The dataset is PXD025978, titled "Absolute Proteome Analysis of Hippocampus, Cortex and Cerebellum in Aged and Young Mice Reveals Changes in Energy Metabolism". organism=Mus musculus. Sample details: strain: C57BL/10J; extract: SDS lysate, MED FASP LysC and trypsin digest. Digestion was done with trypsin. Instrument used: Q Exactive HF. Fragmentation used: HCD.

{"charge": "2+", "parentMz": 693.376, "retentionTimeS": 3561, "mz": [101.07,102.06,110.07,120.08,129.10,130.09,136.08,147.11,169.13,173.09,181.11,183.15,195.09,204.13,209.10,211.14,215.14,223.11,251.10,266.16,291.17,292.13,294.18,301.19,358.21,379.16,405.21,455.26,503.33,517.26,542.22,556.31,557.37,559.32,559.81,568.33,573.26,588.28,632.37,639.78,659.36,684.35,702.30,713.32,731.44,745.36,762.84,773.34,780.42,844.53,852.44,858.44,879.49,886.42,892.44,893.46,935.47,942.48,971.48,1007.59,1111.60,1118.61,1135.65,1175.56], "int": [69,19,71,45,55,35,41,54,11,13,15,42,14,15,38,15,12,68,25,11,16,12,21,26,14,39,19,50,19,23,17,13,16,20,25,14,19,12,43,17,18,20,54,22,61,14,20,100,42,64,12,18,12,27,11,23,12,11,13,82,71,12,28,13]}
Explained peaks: 1007.59 (y8), 101.07 (imm Q), 223.11 (a2), 844.53 (y7), 731.44 (y6), 129.10 (y1-H2O), 147.11 (y1), 632.37 (y5), 136.08 (imm Y), 379.16 (b3), 130.09 (y1-NH3), 1135.65 (y9), 251.10 (b2), 559.81 (y9-NH3++), 559.32 (y9-H2O++), 503.33 (y4), 102.06 (imm E), 405.21 (int. QYL), 542.22 (b4), 568.33 (y9++)
What it could be:
1. SYQYLVESIRK 0.99
Modified residues: none | Elemental formula: C63H100N16O19 | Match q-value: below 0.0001 | Organism: Mus musculus | Measured neutral mass: 1384.737 Da